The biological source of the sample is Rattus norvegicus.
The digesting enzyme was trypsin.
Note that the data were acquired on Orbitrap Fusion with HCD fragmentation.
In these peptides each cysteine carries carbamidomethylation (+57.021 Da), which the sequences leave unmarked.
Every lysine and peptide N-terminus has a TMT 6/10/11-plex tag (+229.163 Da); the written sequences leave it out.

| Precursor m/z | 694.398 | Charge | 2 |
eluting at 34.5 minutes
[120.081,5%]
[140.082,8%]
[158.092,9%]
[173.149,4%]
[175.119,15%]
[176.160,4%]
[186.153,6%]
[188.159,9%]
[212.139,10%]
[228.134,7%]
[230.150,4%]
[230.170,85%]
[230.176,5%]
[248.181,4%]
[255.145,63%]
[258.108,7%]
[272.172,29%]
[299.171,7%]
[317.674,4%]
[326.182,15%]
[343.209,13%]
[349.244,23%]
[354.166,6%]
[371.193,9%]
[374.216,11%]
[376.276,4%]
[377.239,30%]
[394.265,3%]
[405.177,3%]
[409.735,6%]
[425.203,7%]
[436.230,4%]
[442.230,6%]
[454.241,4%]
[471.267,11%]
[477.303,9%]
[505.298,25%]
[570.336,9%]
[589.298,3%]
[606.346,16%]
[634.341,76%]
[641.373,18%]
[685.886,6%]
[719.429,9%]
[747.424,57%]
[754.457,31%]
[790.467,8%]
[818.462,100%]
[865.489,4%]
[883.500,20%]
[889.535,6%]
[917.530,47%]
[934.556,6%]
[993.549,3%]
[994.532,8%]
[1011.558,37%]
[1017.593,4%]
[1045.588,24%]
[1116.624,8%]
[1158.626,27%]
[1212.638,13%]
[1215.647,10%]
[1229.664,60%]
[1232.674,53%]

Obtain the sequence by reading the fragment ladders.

The precursor, m/z 694.398 with charge state 2+, has neutral mass 1386.781 Da.

y-ion series, C-terminus onward, starting at 19.018 (water plus a proton):
y1 175.119: +156.101 = R
y2 272.172: +97.053 = P
y3 343.209: +71.037 = A
y4 471.267: +128.058 = Q
y5 570.336: +99.069 = V
y6 641.373: +71.037 = A
y7 754.457: +113.084 = L/I
y8 883.500: +129.043 = E
y9 1011.558: +128.058 = Q
MH+ exceeds the last y ion by 376.23, corresponding to F with the terminal +229.16

b series from the N-terminal end, starting value H+ (1.007):
b1 377.239: +376.232 = F with the terminal +229.16
b2 505.298: +128.059 = Q
b3 634.341: +129.043 = E
b4 747.424: +113.083 = L/I
b5 818.462: +71.038 = A
b6 917.530: +99.068 = V
b7 1045.588: +128.058 = Q
b8 1116.624: +71.036 = A
Last b ion to MH+ minus water: 253.15 = a gap that could be P + R

Peptide matched to the spectrum: FQELAVQAPR, computed mass 1386.782 Da. Telling L from I takes more than these masses.

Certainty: 99%
Identified fragments:
* 175.119 = y_1
* 272.172 = y_2
* 343.209 = y_3
* 471.267 = y_4
* 570.336 = y_5
* 641.373 = y_6
* 754.457 = y_7
* 883.500 = y_8
* 1011.558 = y_9
* 377.239 = b_1
* 505.298 = b_2
* 634.341 = b_3
* 747.424 = b_4
* 818.462 = b_5
* 917.530 = b_6
* 1045.588 = b_7
* 1116.624 = b_8
* 158.092 = y_1-NH3
* 255.145 = y_2-NH3
* 326.182 = y_3-NH3
* 454.241 = y_4-NH3
* 865.489 = y_8-H2O
* 993.549 = y_9-H2O
* 994.532 = y_9-NH3
* 349.244 = a_1
* 477.303 = a_2
* 606.346 = a_3
* 719.429 = a_4
* 790.467 = a_5
* 889.535 = a_6
* 1017.593 = a_7
* 685.886 = precursor-NH3++
* 228.134 = int. VQ
* 258.108 = int. QE
* 299.171 = int. AVQ
* 371.193 = int. QEL
* 442.230 = int. QELA
* 120.081 = F immonium
* 230.170 = intact tag